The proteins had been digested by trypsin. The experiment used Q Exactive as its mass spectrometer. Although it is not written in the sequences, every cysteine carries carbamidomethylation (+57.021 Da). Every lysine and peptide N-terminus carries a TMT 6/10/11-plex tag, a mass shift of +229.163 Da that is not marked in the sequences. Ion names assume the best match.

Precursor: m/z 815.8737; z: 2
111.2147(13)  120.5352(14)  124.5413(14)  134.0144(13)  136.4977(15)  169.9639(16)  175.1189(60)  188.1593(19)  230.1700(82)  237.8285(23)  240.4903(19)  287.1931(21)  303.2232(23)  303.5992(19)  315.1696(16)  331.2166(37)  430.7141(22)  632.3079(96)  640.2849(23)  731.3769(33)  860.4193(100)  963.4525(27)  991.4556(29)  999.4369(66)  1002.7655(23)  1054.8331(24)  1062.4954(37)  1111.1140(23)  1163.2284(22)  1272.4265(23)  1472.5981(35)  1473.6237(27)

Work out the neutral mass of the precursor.
1629.733 Da, the result of (m/z minus 1.00728) times 2.

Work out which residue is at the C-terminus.
Arginine (R)

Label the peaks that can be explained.
y(1) at 175.1189; cleaved tag at 230.1700; a(1) at 303.2232; b(1) at 331.2166; b(4) at 632.3079; y(5) at 640.2849; b(5) at 731.3769; b(6) at 860.4193; b(7) at 991.4556; y(8) at 999.4369; b(8) at 1062.4954

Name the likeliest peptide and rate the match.
TGEDVEMACSFR (confidence 99%)

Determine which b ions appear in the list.
b1, b4, b5, b6, b7 and b8.

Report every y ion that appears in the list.
y1, y5 and y8.

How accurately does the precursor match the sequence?
Theoretical m/z = 815.8738, thus error = -0.1 ppm.